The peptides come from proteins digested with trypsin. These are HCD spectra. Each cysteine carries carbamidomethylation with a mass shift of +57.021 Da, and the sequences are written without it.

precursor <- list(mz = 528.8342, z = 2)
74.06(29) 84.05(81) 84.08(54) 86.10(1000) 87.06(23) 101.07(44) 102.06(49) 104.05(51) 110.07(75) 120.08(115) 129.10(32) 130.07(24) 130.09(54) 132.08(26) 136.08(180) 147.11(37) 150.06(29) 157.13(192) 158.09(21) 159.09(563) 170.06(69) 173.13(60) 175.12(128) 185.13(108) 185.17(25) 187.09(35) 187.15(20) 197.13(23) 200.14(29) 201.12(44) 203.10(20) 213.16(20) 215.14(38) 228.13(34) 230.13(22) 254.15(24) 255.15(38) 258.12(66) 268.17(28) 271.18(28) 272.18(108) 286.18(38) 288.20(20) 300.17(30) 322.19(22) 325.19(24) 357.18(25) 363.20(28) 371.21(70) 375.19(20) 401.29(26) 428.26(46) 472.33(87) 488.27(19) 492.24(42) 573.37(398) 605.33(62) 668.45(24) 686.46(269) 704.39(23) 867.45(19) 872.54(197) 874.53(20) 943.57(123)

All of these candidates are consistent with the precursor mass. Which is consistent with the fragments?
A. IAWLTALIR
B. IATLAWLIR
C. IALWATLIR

It's A: IAWLTALIR. Per candidate, the matched b and y ions number 10 for A, 7 for B and 7 for C.

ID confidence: very strong
Peak assignments:
74.06	immonium T
86.10	immonium L/I
157.13	a2
158.09	y1-NH3
159.09	immonium W
175.12	y1
185.13	b2
187.15	LT-CO internal
197.13	LT-H2O internal
215.14	LT internal
230.13	AW-CO internal
258.12	AW internal
268.17	LTA-H2O internal
271.18	y2-NH3
272.18	WL-CO internal
286.18	LTA internal
288.20	y2
300.17	WL internal
371.21	b3
401.29	y3
428.26	y7-NH3++
472.33	y4
573.37	y5
668.45	y6-H2O
686.46	y6
872.54	y7
943.57	y8